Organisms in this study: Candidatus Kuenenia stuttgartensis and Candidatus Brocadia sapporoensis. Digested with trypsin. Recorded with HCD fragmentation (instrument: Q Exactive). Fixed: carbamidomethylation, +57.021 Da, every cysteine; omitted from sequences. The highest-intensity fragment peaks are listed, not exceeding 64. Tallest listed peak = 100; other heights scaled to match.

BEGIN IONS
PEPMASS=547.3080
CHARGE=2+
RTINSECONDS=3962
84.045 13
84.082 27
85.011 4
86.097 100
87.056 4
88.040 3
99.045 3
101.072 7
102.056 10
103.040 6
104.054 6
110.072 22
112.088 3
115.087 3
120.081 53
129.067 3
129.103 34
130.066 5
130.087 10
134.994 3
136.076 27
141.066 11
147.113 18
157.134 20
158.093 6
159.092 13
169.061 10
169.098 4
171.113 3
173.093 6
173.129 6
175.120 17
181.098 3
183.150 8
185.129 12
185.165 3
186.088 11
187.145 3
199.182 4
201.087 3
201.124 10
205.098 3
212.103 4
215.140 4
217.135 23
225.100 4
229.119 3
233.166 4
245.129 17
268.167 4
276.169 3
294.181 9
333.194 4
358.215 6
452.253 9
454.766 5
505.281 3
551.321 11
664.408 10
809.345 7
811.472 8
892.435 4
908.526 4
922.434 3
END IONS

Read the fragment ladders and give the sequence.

The precursor, m/z 547.3080 with charge state 2+, has neutral mass 1092.601 Da.

Stepping through the y ions from the C-terminus, beginning from water plus a proton (19.018):
y1 147.113: +128.095 = K
y2 294.181: +147.068 = F
y4 452.253: +158.072 = a gap that fits A + S, or G + T (order open)
y5 551.321: +99.068 = V
y6 664.408: +113.087 = L/I
y7 811.472: +147.064 = F
y8 908.526: +97.054 = P
MH+ exceeds the last y ion by 185.08, corresponding to a gap that fits A + N, or G + Q (order open)

Reading, N- to C-terminus: <gap 185.08>PFLV<gap 158.072>FK (unresolved stretches are given as masses). Read L as L or I.

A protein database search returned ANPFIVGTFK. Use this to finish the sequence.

The gap of 185.08 is AN, calculated 185.080.
The gap of 158.072 is GT, calculated 158.069.
The whole peptide comes to 1092.597 Da, against 1092.601 measured.

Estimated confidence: 99%
Fragment ions: Imm-K-NH3 = 84.082 | Imm-L/I = 86.097 | Imm-N = 87.056 | Imm-F = 120.081 | y1-H2O = 129.103 | y1-NH3 = 130.087 | y1 = 147.113 | a2 = 158.093 | b2-NH3 = 169.061 | b2 = 186.088 | y2 = 294.181 | internal PFI = 358.215 | y4 = 452.253 | y8(2+) = 454.766 | y5 = 551.321 | y6 = 664.408 | y7 = 811.472 | y8 = 908.526